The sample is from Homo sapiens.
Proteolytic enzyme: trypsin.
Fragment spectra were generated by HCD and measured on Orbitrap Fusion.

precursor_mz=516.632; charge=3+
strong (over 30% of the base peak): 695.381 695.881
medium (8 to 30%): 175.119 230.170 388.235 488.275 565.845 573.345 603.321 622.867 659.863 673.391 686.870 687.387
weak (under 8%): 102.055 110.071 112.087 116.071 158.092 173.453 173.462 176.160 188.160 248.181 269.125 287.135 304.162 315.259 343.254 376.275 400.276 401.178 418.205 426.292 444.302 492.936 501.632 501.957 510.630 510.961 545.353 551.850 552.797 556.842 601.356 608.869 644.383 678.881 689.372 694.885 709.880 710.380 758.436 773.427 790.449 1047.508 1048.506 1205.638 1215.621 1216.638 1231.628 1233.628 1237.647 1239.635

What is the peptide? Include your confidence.
(tmt)-ITEAEK(tmt)NER
Confidence in the match: 99%

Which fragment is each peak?
immonium E (102.055), immonium R-NH3 (112.087), y1-NH3 (158.092), y1 (175.119), tag ion (230.170), y2-NH3 (287.135), y2 (304.162), a1 (315.259), b1 (343.254), y4²⁺ (388.235), y3-NH3 (401.178), y3 (418.205), b2-H2O (426.292), b2 (444.302), y6²⁺ (488.275), parent-H2O³⁺ (510.630), parent-NH3³⁺ (510.961), a3 (545.353), y7²⁺ (552.797), b6-H2O²⁺ (556.842), b6²⁺ (565.845), b3 (573.345), y8²⁺ (603.321), b7²⁺ (622.867), b4 (644.383), b8-NH3²⁺ (678.881), b8²⁺ (687.387), y4-NH3 (758.436), b5 (773.427), y8 (1205.638)

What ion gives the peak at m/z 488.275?
m/z 488.275 is identified as y6²⁺, representing the last 6 residues (AEKNER), charge 2+.

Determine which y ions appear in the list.
y1, y2, y3, y4, y6, y7 and y8.

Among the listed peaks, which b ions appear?
b1, b2, b3, b4, b5, b6, b7 and b8.